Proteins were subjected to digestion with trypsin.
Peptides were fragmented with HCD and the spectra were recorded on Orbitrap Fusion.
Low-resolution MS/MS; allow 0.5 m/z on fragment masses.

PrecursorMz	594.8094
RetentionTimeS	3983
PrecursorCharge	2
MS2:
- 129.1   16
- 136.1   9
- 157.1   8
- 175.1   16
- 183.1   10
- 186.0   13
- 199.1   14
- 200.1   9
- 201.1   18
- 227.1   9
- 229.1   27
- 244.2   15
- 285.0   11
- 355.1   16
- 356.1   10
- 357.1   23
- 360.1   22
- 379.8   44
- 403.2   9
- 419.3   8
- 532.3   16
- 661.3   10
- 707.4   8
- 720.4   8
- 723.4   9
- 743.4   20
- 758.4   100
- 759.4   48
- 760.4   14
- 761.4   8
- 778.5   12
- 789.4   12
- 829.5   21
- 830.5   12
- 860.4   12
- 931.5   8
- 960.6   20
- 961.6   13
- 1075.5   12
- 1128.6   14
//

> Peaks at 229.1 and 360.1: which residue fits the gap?
They sit 131.0 apart, and that matches methionine (M) (residue mass 131.0).

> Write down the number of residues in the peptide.
The peptide is 10 residues long.

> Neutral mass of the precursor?
It is 1187.604 Da, since (m/z − 1.00728) × 2 gives that value.

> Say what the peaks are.
y1-H2O (157.1), y1 (175.1), a2 (201.1), b2 (229.1), b3 (360.1), y6^2+ (379.8), a4 (403.2), y3 (419.3), y4 (532.3), y5 (661.3), y6 (758.4), y6 isotope (759.4), y7 (829.5), y7 isotope (830.5), y8 (960.6), y8 isotope (961.6), y9 (1075.5)

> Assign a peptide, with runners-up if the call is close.
1) LDMAPELMLR (very high)

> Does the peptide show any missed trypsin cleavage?
No missed sites.